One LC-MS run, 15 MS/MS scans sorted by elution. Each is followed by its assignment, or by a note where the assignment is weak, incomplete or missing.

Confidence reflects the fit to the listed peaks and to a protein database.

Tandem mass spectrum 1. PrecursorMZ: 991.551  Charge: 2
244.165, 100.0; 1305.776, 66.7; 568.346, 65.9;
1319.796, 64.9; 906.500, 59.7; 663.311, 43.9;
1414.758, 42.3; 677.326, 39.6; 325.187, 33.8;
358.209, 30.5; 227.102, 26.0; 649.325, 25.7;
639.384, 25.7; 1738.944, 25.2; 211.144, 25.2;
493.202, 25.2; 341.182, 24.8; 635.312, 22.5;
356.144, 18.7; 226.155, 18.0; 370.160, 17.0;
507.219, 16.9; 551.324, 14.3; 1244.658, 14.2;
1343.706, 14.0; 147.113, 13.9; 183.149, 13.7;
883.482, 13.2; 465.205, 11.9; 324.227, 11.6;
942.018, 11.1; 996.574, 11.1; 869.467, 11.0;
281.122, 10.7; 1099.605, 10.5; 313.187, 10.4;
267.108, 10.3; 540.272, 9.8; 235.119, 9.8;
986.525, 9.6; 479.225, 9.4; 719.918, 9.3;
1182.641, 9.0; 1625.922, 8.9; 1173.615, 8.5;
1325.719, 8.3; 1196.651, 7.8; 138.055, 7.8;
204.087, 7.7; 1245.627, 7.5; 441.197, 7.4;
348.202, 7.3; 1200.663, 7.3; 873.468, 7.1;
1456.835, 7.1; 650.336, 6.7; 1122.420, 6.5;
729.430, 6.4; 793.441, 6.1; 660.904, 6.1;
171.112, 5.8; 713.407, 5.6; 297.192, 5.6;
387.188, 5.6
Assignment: VAPEE[+14.0157]HPVLLTE[+14.0157]APLNPK (low); alternatively VAPE[+14.0157]EHPVLLTE[+14.0157]APLNPK (very low)
Localization is not certain.
Protein match: Actin-1 (LOC103508596, A0A1S3D013)
Peak annotations, assuming the first: 147.113 y1, 171.112 b2, 183.149 int(PL-CO), 211.144 int(PL), 226.155 y2-H2O, 227.102 int(PE), 235.119 int(HP), 244.165 y2, 281.122 int(E[+14.0157]H), 325.187 int(PLN), 341.182 y3-NH3, 358.209 y3, 370.160 int(PEE[+14.0157]), 441.197 int(APEE[+14.0157]), 507.219 int(PEE[+14.0157]H), 540.272 b5, 551.324 y5-NH3, 568.346 y5, 639.384 y6, 677.326 b6, 713.407 y13-NH3^2+, 883.482 y8, 906.500 y16^2+, 942.018 y17^2+, 986.525 b9, 996.574 y9, 1099.605 b10, 1182.641 b11-H2O, 1200.663 b11, 1305.776 y12, 1325.719 b12-H2O, 1343.706 b12, 1414.758 b13, 1738.944 b16

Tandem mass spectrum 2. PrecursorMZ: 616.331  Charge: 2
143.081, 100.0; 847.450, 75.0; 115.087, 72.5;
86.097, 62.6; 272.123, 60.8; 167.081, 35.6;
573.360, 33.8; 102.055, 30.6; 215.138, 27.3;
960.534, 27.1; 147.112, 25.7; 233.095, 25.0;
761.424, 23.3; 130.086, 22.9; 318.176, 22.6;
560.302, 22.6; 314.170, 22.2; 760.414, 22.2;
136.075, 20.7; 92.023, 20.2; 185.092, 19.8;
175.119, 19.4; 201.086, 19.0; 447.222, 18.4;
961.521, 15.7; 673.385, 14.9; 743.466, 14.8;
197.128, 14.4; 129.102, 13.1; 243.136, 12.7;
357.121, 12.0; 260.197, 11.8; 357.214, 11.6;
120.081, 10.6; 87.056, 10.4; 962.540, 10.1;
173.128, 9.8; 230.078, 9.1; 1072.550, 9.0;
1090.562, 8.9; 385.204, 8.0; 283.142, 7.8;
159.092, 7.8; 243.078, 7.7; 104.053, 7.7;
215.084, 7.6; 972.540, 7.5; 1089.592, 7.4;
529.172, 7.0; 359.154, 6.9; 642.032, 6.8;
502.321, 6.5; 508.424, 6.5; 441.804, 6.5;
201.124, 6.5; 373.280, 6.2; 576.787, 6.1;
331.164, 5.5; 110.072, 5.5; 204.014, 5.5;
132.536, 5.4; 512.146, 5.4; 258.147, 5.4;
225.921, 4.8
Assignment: AAEISSILEE[+14.0157]R (high)
Cleavages seen: 9 of 10
Protein match: ATP synthase subunit alpha, mitochondrial-like (LOC108253615, A0A3Q0JCM3)
Residues whose order the peaks leave open: none
Peak annotations: 86.097 imm L/I, 102.055 imm E, 115.087 a2, 143.081 b2, 173.128 int(IS-CO), 175.119 y1, 201.086 int(AE), 201.124 int(IS), 215.138 int(EI-CO), 243.136 int(EI), 272.123 b3, 314.170 int(AEI), 318.176 y2, 357.214 a4, 385.204 b4, 447.222 y3, 560.302 y4, 673.385 y5, 760.414 y6, 847.450 y7, 960.534 y8, 1072.550 y9-NH3

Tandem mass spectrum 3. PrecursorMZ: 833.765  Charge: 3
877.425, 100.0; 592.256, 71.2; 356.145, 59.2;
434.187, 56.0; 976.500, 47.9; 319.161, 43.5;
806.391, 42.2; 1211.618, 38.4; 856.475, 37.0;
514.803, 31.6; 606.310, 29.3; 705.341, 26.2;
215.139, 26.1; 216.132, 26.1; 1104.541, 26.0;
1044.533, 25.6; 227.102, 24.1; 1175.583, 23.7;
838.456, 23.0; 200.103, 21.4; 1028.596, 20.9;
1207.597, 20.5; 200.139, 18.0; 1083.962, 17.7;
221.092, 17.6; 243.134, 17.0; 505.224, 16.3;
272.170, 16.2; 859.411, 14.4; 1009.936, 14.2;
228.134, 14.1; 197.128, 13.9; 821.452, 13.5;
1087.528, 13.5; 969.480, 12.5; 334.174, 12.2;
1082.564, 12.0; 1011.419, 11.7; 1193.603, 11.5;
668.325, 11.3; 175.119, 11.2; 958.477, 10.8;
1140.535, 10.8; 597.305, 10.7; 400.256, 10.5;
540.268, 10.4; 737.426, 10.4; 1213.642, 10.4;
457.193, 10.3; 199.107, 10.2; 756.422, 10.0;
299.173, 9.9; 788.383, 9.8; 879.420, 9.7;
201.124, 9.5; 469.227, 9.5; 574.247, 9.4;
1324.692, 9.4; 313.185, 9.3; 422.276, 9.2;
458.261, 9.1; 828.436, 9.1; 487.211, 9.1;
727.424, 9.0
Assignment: ELSKPVTTPEEIAQVATISAN[+0.9840]GDK (very high)
Cleavages seen: 15 of 23
Residues whose order the peaks leave open: E1-L2, S3-K4, P5-T8, P9-E10, G22-K24
Peak annotations: 197.128 int(PV), 199.107 int(TP), 200.103 int(AQ), 200.139 int(QV-CO), 201.124 int(LS), 215.139 a2, 216.132 int(SK), 227.102 int(PE), 228.134 int(QV), 243.134 b2, 299.173 int(AQV), 313.185 int(SKP), 319.161 y3, 356.145 int(PEE), 434.187 y4, 457.193 int(TPEE), 458.261 b4, 469.227 int(PEEI), 487.211 y5-H2O, 505.224 y5, 540.268 int(PEEIA), 574.247 y6-H2O, 592.256 y6, 597.305 b11-H2O^2+, 606.310 b11^2+, 668.325 int(PEEIAQ), 705.341 y7, 737.426 b7-H2O, 788.383 y8-H2O, 806.391 y8, 838.456 b8-H2O, 856.475 b8, 859.411 y9-H2O, 877.425 y9, 958.477 y10-H2O, 976.500 y10, 1082.564 b10, 1087.528 y11-NH3, 1104.541 y11, 1175.583 y12, 1193.603 b11-H2O, 1211.618 b11, 1324.692 b12

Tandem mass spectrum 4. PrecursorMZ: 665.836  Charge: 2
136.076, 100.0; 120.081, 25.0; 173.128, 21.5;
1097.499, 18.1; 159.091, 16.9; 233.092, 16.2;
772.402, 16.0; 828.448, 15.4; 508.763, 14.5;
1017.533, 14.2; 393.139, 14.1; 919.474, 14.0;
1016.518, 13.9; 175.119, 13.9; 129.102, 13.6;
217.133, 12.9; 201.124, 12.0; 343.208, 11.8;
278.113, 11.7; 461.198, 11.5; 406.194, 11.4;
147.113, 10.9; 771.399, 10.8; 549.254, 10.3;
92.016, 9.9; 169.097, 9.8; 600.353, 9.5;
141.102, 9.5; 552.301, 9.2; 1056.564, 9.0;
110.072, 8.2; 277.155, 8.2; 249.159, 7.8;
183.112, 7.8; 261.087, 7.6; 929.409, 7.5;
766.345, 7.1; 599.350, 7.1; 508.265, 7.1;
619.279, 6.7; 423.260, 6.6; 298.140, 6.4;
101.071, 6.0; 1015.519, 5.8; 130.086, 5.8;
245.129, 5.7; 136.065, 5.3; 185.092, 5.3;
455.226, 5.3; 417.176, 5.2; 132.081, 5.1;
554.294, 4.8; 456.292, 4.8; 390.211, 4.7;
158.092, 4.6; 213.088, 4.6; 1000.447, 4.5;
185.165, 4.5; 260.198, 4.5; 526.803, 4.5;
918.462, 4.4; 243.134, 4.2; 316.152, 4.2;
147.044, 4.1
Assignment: LSDPFGDE[+14.0157]LPAR (high)
Cleavages seen: 8 of 11
Protein match: Aconitate hydratase, mitochondrial (LOC103510188, A0A3Q0IZI1)
Residues whose order the peaks leave open: L1-S2, G6-D7, P10-A11
Peak annotations: 120.081 imm F, 158.092 y1-NH3, 173.128 a2, 175.119 y1, 183.112 b2-H2O, 201.124 b2, 298.140 b3-H2O, 316.152 b3, 343.208 y3, 417.176 int(DPFG), 456.292 y4, 508.265 y9^2+, 599.350 y5, 771.399 y7, 918.462 y8, 1015.519 y9

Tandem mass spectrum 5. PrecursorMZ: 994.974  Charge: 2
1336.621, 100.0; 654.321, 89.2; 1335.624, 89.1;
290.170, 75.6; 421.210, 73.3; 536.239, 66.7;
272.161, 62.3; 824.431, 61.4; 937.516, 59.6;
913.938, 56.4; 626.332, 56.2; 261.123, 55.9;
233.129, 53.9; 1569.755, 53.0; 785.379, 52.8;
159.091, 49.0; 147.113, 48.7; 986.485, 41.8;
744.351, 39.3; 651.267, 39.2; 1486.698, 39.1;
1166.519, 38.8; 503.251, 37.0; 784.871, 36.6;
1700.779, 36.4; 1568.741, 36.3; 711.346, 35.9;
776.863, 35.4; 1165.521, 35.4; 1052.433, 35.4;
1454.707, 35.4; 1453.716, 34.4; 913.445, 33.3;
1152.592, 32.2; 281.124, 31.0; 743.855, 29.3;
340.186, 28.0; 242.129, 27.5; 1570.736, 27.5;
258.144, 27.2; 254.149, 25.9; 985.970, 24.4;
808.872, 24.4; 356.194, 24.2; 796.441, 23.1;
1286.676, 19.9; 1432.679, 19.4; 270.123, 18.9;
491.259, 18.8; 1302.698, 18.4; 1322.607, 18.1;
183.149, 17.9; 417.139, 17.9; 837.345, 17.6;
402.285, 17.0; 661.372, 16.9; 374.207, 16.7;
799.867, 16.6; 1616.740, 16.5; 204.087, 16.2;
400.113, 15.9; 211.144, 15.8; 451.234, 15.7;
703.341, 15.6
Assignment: no peptide assigned

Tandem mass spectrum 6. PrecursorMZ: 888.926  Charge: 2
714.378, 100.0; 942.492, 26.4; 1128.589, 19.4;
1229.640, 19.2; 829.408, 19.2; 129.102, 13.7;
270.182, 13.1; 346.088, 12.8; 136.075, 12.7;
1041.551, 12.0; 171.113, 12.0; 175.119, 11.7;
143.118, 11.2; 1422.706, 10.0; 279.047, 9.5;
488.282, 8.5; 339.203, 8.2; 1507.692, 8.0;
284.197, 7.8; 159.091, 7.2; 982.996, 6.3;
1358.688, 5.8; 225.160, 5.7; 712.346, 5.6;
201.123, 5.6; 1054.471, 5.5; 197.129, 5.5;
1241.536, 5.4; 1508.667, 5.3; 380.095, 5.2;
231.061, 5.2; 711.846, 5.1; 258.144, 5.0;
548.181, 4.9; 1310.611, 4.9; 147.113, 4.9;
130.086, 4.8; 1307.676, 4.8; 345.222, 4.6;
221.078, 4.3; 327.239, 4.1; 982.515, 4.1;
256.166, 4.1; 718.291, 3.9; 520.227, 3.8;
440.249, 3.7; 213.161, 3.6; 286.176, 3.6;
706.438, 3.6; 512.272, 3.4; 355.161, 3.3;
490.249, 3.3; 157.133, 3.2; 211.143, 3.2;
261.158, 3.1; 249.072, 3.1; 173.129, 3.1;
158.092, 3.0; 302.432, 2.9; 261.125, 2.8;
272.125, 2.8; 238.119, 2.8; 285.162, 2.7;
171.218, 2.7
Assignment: GLVC[+45.9877]ETSVLDPEE[+14.0157]GIR (high)
Cleavages seen: 12 of 15
Residues whose order the peaks leave open: G1-L2, P11-E12, G14-I15
Peak annotations: 143.118 a2, 158.092 y1-NH3, 171.113 b2, 175.119 y1, 213.161 int(LV), 221.078 int(VC[+45.9877]-CO), 249.072 int(VC[+45.9877]), 270.182 b3, 279.047 int(C[+45.9877]E), 345.222 y3, 380.095 int(C[+45.9877]ET), 488.282 y4, 512.272 y9-H2O^2+, 714.378 y6, 718.291 b7-H2O, 829.408 y7, 942.492 y8, 1041.551 y9, 1128.589 y10, 1229.640 y11, 1358.688 y12, 1507.692 y13

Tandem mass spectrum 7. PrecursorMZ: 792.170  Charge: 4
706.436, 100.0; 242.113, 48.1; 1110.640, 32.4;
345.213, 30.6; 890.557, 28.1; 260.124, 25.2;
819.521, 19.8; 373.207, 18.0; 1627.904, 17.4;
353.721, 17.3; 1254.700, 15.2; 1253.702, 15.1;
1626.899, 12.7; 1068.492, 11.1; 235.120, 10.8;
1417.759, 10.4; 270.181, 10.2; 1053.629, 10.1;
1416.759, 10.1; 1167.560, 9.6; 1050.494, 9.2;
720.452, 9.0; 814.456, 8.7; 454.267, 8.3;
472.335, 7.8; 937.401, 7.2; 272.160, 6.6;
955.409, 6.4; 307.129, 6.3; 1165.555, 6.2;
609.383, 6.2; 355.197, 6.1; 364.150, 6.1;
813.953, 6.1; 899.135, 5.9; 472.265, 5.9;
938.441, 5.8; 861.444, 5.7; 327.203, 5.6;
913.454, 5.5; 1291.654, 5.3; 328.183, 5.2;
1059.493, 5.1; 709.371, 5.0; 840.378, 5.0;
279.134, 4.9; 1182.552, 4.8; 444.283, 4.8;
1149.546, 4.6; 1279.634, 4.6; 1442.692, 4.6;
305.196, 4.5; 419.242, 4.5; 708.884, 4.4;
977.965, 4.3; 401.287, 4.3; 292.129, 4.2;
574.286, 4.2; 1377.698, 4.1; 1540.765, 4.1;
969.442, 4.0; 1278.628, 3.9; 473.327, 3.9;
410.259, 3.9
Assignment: TTGIVLDSGDGVSHTVPIYE[+14.0157]GYALPHAILR (low)
Peak annotations: 235.120 int(PH), 242.113 b3-H2O, 260.124 b3, 270.181 int(GIV), 272.160 int(TGI), 279.134 int(YE[+14.0157]-CO), 292.129 int(GYA), 305.196 y5^2+, 307.129 int(YE[+14.0157]), 345.213 a4, 353.721 y6^2+, 355.197 b4-H2O, 364.150 int(YE[+14.0157]G), 373.207 b4, 401.287 y3, 410.259 y7^2+, 419.242 int(ALPH), 454.267 b5-H2O, 574.286 int(PIYE[+14.0157]G), 609.383 y5, 706.436 y6, 708.884 y12^2+, 813.953 y14^2+, 814.456 y14^2+ isotope, 819.521 y7, 890.557 y8, 1053.629 y9, 1110.640 y10, 1253.702 y11, 1254.700 y11 isotope, 1416.759 y12, 1417.759 y12 isotope, 1626.899 y14, 1627.904 y14 isotope

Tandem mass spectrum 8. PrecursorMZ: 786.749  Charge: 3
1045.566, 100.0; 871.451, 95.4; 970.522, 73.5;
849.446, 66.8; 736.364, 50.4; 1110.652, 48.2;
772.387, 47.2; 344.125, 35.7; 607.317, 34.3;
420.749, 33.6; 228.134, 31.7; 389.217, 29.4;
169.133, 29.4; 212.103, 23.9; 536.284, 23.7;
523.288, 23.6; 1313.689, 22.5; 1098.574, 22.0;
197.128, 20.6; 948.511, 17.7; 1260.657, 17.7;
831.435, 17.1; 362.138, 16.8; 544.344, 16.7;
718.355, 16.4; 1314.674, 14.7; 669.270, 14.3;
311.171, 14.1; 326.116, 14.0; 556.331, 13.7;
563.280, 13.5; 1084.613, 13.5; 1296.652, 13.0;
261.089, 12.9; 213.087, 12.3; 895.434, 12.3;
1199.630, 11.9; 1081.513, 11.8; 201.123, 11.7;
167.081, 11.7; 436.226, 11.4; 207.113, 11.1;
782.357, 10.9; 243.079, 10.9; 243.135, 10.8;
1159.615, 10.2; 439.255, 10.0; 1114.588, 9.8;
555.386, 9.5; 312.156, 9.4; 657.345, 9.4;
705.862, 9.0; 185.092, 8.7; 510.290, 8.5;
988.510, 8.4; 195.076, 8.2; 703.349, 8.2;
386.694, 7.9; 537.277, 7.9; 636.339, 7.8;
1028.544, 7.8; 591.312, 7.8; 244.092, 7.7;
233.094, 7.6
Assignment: KGSLE[+14.0157]DQVVQTNPVLEAFGNAK (low); alternatively KGSLED[+14.0157]QVVQTNPVLEAFGNAK (very low); alternatively K[+14.0157]GSLEDQVVQTNPVLEAFGNAK (very low)
Localization is not certain.
Protein match: Myosin heavy chain, muscle-like isoform X2 (LOC103524328, A0A3Q0JLG5)
Peak annotations, assuming the first: 169.133 int(PV-CO), 197.128 int(PV), 201.123 y2-NH3, 212.103 int(NP), 228.134 int(QV), 243.135 int(LE), 244.092 int(DQ), 311.171 int(NPV), 386.694 b7^2+, 389.217 y4, 436.226 b8^2+, 439.255 int(PVLE), 510.290 int(PVLEA), 523.288 y10^2+, 536.284 y5, 591.312 b11-H2O^2+, 607.317 y6, 657.345 b12^2+, 705.862 b13^2+, 718.355 y7-H2O, 736.364 y7, 772.387 b7, 831.435 y8-H2O, 849.446 y8, 871.451 b8, 948.511 y9, 970.522 b9, 1028.544 y10-NH3, 1045.566 y10, 1098.574 b10, 1159.615 y11, 1199.630 b11, 1260.657 y12, 1296.652 b12-NH3, 1313.689 b12

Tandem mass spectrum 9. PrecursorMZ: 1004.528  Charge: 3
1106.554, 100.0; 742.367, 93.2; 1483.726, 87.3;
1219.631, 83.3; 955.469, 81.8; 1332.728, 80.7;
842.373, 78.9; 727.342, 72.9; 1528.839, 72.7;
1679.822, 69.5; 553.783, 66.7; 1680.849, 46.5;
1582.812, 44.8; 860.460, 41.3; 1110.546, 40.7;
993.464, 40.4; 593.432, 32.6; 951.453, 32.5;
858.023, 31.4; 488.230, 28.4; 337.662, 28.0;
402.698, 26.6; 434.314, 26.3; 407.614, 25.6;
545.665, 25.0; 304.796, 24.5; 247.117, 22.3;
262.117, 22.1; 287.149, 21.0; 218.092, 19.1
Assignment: HLADLAGNSNIILPVPAFNVIN[+0.9840]GGSHAGNK (high)
Cleavages seen: 9 of 29
Residues whose order the peaks leave open: H1-N10, P16-V20, G23-K30
Peak annotations: 262.117 int(FN), 488.230 b10-H2O^2+, 553.783 b11^2+, 727.342 y8, 742.367 y15^2+, 842.373 y9, 955.469 y10, 993.464 b10, 1106.554 b11, 1219.631 b12, 1332.728 b13, 1483.726 y15, 1528.839 b15, 1582.812 y16, 1679.822 y17

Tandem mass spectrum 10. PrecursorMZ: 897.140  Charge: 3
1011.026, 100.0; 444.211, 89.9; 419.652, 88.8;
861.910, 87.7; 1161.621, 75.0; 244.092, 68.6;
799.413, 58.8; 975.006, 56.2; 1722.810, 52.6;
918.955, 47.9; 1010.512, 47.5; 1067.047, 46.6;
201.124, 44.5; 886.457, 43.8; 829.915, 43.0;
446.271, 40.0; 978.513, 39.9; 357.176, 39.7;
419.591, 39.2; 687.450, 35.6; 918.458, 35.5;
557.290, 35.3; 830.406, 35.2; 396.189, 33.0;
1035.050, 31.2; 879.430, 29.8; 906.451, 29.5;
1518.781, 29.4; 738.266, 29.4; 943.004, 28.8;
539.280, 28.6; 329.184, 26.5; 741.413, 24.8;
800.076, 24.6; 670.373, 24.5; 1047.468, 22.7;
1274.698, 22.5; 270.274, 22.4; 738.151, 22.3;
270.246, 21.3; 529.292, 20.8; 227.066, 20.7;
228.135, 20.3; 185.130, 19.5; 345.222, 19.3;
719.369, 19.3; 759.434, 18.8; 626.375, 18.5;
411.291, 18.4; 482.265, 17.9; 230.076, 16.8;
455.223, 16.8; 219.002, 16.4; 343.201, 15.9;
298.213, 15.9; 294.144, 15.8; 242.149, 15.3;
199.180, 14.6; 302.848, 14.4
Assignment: SLQDIIAILGM[+15.9949]DELSE[+14.0157]EDKLTVAR (very low); alternatively SLQDIIAILGM[+15.9949]DELSEE[+14.0157]DKLTVAR (very low); alternatively SLQDIIAILGM[+15.9949]DELSEED[+14.0157]KLTVAR (very low)
Localization is not certain.
Protein match: ATP synthase subunit beta (LOC103512041, A0A3Q0J398)
Peak annotations, assuming the first: 185.130 int(IA), 201.124 b2, 242.149 int(LQ), 244.092 int(QD), 298.213 int(IIA), 329.184 b3, 345.222 y3, 357.176 int(LQD), 444.211 b4, 446.271 y4, 539.280 b5-H2O, 557.290 b5, 670.373 b6, 687.450 y6, 741.413 b7, 829.915 y15-CH4SO^2+, 861.910 y15^2+, 886.457 y16-CH4SO^2+, 918.458 y16^2+, 918.955 y16^2+ isotope, 943.004 y17-CH4SO^2+, 975.006 y17^2+, 978.513 y18-CH4SO^2+, 1010.512 y18^2+, 1067.047 y19^2+, 1161.621 y10, 1274.698 y11, 1518.781 y13, 1722.810 y15

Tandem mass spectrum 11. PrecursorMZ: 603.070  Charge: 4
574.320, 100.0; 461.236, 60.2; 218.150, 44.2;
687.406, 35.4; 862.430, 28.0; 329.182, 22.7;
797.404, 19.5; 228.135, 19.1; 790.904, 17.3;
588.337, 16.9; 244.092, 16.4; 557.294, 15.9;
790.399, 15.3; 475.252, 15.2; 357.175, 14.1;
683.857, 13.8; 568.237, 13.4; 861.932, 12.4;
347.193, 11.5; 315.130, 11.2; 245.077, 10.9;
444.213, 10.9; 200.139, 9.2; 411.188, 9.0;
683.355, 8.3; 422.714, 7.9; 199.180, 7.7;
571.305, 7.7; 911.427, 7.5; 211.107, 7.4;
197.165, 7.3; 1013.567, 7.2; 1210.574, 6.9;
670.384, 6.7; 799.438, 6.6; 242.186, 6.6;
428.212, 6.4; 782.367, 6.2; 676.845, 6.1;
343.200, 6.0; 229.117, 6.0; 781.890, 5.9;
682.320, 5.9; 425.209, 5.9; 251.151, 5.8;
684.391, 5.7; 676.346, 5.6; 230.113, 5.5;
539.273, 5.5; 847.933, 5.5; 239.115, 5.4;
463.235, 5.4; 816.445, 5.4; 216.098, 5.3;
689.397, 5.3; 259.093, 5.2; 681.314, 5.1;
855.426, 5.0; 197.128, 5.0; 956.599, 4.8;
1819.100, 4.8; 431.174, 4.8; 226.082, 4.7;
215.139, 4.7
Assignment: not identified

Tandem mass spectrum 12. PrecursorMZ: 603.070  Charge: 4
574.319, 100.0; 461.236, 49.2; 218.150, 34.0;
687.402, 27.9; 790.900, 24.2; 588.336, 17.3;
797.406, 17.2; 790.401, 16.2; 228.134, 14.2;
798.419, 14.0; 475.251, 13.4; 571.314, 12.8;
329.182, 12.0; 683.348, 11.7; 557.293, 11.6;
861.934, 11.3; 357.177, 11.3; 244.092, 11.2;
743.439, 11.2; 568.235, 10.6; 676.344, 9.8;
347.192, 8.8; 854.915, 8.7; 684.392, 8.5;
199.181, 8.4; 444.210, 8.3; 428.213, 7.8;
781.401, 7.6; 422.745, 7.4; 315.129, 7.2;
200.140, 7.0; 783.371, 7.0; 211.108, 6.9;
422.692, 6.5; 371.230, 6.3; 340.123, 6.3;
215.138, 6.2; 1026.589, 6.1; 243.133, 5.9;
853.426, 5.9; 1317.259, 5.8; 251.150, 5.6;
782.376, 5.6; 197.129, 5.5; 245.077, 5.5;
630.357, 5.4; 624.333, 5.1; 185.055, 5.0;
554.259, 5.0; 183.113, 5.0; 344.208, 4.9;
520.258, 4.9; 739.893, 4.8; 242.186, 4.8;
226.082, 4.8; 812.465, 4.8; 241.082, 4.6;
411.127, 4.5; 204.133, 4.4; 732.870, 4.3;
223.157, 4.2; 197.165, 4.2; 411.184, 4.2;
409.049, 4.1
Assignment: KLEGE[+14.0157]LQTLHSDLDELLNEAK (moderate); alternatively KLE[+14.0157]GELQTLHSDLDELLNEAK (very low)
Localization is not certain.
Protein match: Myosin heavy chain, muscle-like (LOC103512418, A0A3Q0IZQ4)
Peak annotations, assuming the first: 197.129 int(TL-H2O), 200.140 y2-H2O, 215.138 int(TL), 218.150 y2, 223.157 int(LH-CO), 226.082 int(NE-H2O), 228.134 int(LN), 242.186 b2, 243.133 int(LE), 244.092 int(NE), 245.077 int(DE), 251.150 int(LH), 315.129 int(NEA), 329.182 y3-H2O, 340.123 int(HSD), 344.208 y6^2+, 347.192 y3, 357.177 int(LNE), 371.230 b3, 428.213 int(LNEA), 444.210 y4-NH3, 461.236 y4, 557.293 y5-NH3, 571.314 b5, 574.319 y5, 683.348 b12^2+, 684.392 b6, 687.402 y6, 739.893 b13^2+, 790.401 y14-H2O^2+, 790.900 y14-NH3^2+, 797.406 b14^2+, 812.465 b7, 853.426 b15-NH3^2+, 854.915 y15-NH3^2+, 861.934 b15^2+, 1026.589 b9

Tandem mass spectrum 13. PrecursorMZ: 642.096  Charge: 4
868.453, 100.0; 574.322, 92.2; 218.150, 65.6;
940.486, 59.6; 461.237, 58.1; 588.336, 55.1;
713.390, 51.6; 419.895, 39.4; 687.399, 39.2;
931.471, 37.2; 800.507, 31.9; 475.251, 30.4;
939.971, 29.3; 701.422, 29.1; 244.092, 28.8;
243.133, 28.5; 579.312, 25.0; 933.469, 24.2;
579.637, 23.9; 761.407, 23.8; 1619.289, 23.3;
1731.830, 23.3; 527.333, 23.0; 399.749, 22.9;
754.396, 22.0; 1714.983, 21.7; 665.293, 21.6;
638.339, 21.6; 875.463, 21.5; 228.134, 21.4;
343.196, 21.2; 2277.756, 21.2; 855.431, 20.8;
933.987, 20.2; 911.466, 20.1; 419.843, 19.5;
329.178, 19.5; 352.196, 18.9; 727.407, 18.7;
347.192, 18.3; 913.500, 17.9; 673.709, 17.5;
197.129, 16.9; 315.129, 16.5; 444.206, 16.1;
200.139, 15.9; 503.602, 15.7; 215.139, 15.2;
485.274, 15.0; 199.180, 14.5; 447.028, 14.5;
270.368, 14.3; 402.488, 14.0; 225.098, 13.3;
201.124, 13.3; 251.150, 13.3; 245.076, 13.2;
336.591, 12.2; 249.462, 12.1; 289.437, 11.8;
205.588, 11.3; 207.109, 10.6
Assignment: unknown

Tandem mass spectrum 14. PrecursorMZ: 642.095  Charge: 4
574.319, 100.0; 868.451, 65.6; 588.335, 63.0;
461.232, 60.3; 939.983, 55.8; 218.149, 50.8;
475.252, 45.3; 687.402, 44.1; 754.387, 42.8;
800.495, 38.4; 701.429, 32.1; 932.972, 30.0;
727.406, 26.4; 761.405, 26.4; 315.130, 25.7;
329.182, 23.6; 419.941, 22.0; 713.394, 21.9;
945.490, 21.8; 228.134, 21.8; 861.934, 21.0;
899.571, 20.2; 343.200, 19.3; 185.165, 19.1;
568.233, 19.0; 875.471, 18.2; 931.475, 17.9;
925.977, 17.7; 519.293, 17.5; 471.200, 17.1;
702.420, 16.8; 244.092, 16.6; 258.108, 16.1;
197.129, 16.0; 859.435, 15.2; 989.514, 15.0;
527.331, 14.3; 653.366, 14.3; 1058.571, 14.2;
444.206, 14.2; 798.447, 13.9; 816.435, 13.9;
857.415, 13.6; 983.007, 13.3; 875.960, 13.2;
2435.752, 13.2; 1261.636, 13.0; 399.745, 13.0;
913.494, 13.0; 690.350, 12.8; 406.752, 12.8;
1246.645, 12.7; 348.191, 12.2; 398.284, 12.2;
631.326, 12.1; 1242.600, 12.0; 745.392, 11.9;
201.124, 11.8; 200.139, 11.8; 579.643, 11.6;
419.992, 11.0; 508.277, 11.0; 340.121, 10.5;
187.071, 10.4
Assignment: RKLEGELQTLHSDLD[+14.0157]ELLNEAK (low); alternatively RKLEGELQTLHSDLDE[+14.0157]LLNEAK (low)
Localization is not certain.
Peak annotations, assuming the first: 187.071 int(EG), 200.139 y2-H2O, 201.124 y2-NH3, 218.149 y2, 228.134 int(LN), 244.092 int(NE), 315.130 int(NEA), 329.182 y3-H2O, 343.200 int(LQT), 348.191 b6-H2O^2+, 398.284 b3, 444.206 y4-NH3, 461.232 y4, 519.293 b9-H2O^2+, 527.331 b4, 574.319 y5, 653.366 b11^2+, 687.402 y6, 690.350 y12-H2O^2+, 713.394 b6, 745.392 b13-H2O^2+, 754.387 b13^2+, 798.447 y7-H2O, 816.435 y7, 861.934 y15-NH3^2+, 875.471 b15^2+, 931.475 b16-NH3^2+, 939.983 b16^2+, 945.490 y8, 983.007 y17-NH3^2+, 1058.571 y9, 1242.600 y11-H2O

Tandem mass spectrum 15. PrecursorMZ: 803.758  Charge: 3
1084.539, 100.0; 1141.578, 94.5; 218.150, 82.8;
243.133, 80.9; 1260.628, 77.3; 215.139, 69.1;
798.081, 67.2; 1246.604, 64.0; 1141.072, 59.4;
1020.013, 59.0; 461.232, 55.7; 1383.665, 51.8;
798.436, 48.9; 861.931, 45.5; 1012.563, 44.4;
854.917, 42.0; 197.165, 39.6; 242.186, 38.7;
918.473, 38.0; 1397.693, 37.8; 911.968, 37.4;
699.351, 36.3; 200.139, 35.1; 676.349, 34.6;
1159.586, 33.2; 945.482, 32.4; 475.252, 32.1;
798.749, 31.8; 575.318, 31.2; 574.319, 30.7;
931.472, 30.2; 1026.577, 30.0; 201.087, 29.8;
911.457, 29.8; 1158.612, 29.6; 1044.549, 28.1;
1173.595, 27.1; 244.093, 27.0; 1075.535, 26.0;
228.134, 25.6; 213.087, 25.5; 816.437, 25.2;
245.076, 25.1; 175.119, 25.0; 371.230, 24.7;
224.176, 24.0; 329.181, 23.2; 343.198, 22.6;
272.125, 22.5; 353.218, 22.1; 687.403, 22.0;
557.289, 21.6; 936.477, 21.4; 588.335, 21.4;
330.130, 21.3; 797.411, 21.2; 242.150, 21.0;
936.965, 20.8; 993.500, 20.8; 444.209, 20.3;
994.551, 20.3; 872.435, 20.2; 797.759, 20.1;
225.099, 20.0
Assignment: unidentified

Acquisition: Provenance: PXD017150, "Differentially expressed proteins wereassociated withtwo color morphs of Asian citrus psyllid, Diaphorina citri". Sampled organism(s): Diaphorina citri. The proteins had been digested by trypsin. The instrument used was Q Exactive.